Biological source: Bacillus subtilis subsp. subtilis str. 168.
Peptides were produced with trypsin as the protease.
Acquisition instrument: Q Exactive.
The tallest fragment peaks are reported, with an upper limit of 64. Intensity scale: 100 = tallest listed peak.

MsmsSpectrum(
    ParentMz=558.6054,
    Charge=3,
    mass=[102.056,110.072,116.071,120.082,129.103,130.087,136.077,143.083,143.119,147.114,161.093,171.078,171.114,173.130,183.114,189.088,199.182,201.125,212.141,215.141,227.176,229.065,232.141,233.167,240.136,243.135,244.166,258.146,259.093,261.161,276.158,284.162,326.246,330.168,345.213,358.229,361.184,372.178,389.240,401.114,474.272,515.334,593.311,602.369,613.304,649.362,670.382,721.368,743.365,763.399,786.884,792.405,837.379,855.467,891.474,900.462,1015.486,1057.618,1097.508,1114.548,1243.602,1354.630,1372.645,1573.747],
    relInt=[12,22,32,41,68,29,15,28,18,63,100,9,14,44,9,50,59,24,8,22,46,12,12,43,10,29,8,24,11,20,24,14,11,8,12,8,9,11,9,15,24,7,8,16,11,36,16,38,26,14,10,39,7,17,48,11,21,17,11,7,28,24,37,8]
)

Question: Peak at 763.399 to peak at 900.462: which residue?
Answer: Here the gap is 137.063, a match for histidine (H) with its residue mass of 137.059.

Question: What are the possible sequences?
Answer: TSLEEVDHNPYLEK (99%)

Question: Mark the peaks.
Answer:
| m/z | ion |
|---|---|
| 161.093 | a(2) |
| 129.103 | y(1)-18 |
| 147.114 | y(1) |
| 189.088 | b(2) |
| 173.130 | int. SL-28 |
| 1372.645 | y(11) |
| 649.362 | y(5) |
| 130.087 | y(1)-17 |
| 243.135 | int. LE |
| 1243.602 | y(10) |
| 743.365 | y(12)^2 |
| 1354.630 | y(11)-18 |
| 276.158 | y(2) |
| 258.146 | y(2)-18 |
| 201.125 | int. SL |
| 110.072 | H immonium |
| 215.141 | int. LE-28 |
| 1015.486 | y(8) |
| 136.077 | Y immonium |
| 284.162 | b(3)-18 |
| 763.399 | y(6) |
| 102.056 | E immonium |
| 613.304 | y(10)-18^2 |
| 372.178 | int. LEE |
| 900.462 | y(7) |
| 259.093 | int. EE |
| 786.884 | y(13)^2 |
| 389.240 | y(3) |
| 171.078 | b(2)-18 |
| 183.114 | int. SL-18 |
| 330.168 | int. SLE |
| 1114.548 | y(9) |

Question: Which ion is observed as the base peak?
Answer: For m/z 161.093, the assignment is a(2): the first 2 residues (TS), charge 1+, minus CO.

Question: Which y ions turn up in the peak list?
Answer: y1, y2, y3, y5, y6, y7, y8, y9, y10, y11, y12 and y13.

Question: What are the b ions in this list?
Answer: b2.

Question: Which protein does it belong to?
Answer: Deoxyadenosine/deoxycytidine kinase (dck, P37529), residues 37 to 50.